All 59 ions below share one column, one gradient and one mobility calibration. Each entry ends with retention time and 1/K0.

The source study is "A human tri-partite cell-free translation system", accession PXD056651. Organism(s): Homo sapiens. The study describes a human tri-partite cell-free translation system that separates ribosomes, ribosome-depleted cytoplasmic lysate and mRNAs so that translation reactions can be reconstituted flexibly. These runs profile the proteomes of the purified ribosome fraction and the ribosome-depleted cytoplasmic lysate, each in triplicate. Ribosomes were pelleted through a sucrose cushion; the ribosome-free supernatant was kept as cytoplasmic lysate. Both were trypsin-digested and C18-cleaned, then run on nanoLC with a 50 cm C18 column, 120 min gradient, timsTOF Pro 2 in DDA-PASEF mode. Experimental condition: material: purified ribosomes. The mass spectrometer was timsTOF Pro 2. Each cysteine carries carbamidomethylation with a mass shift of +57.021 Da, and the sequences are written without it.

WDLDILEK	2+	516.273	85.7	0.841
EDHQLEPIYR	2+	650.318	35.9	0.925
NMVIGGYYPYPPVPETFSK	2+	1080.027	94.3	1.199
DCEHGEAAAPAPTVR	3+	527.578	23.3	0.896
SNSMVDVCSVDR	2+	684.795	41.7	0.945
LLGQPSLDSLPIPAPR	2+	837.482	96.1	1.055
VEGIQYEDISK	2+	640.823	46.6	0.925
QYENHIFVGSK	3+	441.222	32.0	0.781
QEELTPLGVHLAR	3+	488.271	61.7	0.821
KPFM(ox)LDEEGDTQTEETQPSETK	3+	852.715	40.2	0.939
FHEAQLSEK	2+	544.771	17.0	0.874
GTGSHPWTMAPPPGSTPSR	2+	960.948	46.1	1.106
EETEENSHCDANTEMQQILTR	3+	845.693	54.8	0.959
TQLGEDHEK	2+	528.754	8.9	0.855
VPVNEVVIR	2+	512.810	49.1	0.832
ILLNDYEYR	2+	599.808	58.4	0.952
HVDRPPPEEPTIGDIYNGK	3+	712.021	49.2	0.944
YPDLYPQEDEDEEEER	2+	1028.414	54.5	1.205
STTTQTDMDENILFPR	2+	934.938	74.6	1.085
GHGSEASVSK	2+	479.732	5.8	0.774
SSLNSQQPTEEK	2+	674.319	13.9	0.924
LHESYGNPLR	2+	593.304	28.7	0.896
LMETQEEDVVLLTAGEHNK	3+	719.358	69.2	0.980
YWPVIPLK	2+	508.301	85.8	0.856
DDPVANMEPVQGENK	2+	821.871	46.9	1.016
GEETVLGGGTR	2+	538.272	25.6	0.849
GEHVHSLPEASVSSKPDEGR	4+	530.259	21.6	0.862
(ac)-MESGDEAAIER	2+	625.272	47.7	0.955
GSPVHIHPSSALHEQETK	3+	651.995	22.2	0.859
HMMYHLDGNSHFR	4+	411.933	30.4	0.753
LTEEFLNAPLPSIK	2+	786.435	89.6	1.014
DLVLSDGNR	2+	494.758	38.2	0.838
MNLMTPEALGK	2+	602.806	66.7	0.911
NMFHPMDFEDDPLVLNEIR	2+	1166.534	99.4	1.231
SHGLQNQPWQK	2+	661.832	22.1	0.923
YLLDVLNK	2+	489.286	74.8	0.839
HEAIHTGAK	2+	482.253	7.5	0.798
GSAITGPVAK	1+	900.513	23.5	1.205
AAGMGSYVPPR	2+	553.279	38.9	0.870
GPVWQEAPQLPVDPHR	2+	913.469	70.7	1.082
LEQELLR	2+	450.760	39.7	0.795
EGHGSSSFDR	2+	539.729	9.1	0.831
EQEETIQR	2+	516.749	12.4	0.845
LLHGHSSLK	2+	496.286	9.6	0.830
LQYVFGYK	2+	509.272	60.6	0.838
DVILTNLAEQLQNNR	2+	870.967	92.2	1.082
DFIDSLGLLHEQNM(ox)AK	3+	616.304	85.6	0.835
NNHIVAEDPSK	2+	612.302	14.1	0.884
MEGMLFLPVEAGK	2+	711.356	94.4	0.967
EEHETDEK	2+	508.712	0.2	0.800
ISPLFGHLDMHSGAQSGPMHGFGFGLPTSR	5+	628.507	88.2	0.910
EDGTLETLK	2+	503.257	33.1	0.832
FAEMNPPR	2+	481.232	34.2	0.833
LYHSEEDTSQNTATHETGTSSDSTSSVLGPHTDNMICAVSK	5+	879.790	54.7	1.056
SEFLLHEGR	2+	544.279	36.5	0.890
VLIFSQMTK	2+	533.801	69.0	0.858
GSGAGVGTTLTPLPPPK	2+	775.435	61.7	1.019
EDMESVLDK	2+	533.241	45.0	0.835
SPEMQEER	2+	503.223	11.5	0.816